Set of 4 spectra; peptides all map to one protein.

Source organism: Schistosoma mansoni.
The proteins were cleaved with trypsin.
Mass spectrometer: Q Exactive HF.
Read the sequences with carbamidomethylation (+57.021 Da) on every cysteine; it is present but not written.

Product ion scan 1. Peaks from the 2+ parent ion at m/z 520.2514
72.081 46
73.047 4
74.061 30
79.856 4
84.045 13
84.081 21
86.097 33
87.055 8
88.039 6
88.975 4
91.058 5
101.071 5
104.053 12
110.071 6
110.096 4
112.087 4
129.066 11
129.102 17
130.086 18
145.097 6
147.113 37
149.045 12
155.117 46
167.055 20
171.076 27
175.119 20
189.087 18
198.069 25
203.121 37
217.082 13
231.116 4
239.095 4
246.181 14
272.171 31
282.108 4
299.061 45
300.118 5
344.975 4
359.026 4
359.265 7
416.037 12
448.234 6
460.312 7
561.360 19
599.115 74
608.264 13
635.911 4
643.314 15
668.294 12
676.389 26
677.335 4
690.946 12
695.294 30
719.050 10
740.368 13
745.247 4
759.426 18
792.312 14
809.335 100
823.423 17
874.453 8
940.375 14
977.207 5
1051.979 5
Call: TDM(ox)DTTLVK (prob. 99%)
Fragment annotation: immonium V 72.081; a1 74.061; immonium K-NH3 84.081; immonium L/I 86.097; immonium D 88.039; immonium M 104.053; y1-H2O 129.102; y1-NH3 130.086; y1 147.113; a2 189.087; b2 217.082; y2 246.181; b3-CH4SO 300.118; y3 359.265; y4 460.312; y5 561.360; y6 676.389; y7-CH4SO 759.426; y7 823.423; y8-CH4SO 874.453
Probably mixed in: VMNSCCLR, 2+, precursor 520.23. Ions: y1 175.119; b2 231.116; y3 448.234; y4 608.264; y5 695.294; y6 809.335; y7 940.375

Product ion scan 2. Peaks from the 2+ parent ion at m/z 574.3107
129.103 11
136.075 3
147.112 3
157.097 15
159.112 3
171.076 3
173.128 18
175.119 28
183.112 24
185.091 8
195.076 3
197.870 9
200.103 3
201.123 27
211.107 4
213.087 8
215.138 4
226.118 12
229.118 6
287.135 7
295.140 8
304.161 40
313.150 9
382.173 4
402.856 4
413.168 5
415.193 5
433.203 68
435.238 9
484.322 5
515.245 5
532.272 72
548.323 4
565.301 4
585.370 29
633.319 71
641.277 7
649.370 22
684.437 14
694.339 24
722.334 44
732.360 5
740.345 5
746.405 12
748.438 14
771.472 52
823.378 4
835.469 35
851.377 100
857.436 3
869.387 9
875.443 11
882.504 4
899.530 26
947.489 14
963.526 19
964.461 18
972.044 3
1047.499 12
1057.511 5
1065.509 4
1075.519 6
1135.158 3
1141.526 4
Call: SPQSVTLLM(ox)R (prob. 99%)
Fragment annotation: a2 157.097; y1 175.119; b2 185.091; b3-H2O 295.140; b3 313.150; b4-H2O 382.173; y3 435.238; y4-CH4SO 484.322; y4 548.323; prec-H2O^2+ 565.301; y5-CH4SO 585.370; y5 649.370; y6-CH4SO 684.437; y6 748.438; y7-CH4SO 771.472; y7 835.469; y8-CH4SO 899.530; y8 963.526

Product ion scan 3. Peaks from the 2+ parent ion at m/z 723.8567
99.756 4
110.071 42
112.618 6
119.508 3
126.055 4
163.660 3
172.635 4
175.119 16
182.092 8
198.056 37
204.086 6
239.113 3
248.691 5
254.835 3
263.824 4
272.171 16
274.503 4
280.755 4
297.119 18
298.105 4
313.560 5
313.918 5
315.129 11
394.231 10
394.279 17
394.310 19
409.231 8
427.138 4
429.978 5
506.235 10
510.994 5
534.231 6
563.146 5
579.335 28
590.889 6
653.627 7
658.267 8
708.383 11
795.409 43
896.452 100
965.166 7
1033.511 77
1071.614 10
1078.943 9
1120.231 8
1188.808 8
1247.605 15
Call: QADVHTSEGLHPR (prob. 99%)
Fragment annotation: immonium H 110.071; y1 175.119; b2-H2O 182.092; internal HT 239.113; y2 272.171; b3-H2O 297.119; b3-NH3 298.105; b3 315.129; y3 409.231; b5-NH3 534.231; y5 579.335; y6 708.383; y7 795.409; y8 896.452; y9 1033.511; y11 1247.605

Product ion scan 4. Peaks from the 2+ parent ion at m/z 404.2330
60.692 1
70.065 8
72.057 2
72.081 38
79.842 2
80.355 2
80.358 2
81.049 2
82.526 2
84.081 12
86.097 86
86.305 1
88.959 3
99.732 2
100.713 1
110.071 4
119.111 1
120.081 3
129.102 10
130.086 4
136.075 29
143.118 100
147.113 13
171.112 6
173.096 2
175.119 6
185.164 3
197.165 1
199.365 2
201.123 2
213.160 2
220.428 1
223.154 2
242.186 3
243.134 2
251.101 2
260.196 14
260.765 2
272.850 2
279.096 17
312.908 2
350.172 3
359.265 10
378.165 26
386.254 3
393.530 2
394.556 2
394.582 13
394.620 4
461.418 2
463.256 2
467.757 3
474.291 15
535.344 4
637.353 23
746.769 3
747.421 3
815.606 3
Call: GLYDVLK (prob. 99%)
Fragment annotation: immonium V 72.081; immonium K-NH3 84.081; immonium L/I 86.097; y1-H2O 129.102; y1-NH3 130.086; immonium Y 136.075; a2 143.118; y1 147.113; b2 171.112; internal VL-CO 185.164; internal VL 213.160; y2-H2O 242.186; internal YD-CO 251.101; y2 260.196; internal YD 279.096; y3 359.265; internal YDV 378.165; y4 474.291; y5 637.353

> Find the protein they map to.
Putative chaperonin containing t-complex protein 1, zeta subunit, tcpz (G4V5L4).

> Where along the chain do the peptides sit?
GLYDVLK (29-35), QADVHTSEGLHPR (105-117), TDMDTTLVK (203-211), SPQSVTLLMR (375-384).

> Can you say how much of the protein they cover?
7% of the protein: 39 of 547 residues.